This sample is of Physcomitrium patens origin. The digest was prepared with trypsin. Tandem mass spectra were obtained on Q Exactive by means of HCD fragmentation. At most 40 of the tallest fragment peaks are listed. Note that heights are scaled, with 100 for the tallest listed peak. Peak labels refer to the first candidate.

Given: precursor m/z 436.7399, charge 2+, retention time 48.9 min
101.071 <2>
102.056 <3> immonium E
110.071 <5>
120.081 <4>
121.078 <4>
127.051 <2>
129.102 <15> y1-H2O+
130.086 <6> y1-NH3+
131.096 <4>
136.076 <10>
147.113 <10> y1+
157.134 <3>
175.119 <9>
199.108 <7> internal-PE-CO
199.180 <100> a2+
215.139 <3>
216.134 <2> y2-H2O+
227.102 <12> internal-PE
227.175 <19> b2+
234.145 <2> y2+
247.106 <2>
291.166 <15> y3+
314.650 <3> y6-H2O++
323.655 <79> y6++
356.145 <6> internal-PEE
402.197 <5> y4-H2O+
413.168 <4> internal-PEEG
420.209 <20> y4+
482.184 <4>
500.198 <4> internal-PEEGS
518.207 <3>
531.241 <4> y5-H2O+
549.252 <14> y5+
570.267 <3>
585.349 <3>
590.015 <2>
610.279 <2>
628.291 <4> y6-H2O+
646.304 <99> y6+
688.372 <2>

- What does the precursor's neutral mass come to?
  Subtract 1.00728 from the m/z and multiply the result by 2: 871.465 Da.

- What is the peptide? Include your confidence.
  LIPEEGSK
Confidence: confident